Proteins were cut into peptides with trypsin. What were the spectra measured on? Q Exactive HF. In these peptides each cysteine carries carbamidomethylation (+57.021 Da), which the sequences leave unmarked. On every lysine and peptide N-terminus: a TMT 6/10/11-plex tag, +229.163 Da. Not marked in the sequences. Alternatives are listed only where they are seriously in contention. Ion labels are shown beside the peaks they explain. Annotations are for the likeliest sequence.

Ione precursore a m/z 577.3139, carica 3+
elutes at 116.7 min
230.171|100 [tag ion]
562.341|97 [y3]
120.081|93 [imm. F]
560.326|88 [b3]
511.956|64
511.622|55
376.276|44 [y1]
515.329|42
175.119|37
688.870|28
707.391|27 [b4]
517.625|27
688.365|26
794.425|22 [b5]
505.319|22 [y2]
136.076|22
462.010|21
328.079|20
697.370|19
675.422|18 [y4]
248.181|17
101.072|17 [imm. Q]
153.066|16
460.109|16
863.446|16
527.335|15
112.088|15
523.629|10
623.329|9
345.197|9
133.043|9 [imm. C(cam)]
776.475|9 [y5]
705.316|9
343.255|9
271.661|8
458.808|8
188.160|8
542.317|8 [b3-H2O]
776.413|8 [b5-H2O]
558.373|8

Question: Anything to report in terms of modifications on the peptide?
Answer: Negative.

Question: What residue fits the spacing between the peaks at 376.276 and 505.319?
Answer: Delta = 129.043; match: glutamate (E) (residue mass 129.043).

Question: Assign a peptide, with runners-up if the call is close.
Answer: TTQFSCTLGEK (0.99)

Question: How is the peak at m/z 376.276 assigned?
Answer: The identity of the m/z 376.276 peak is y1: the last residue (K), charge 1+.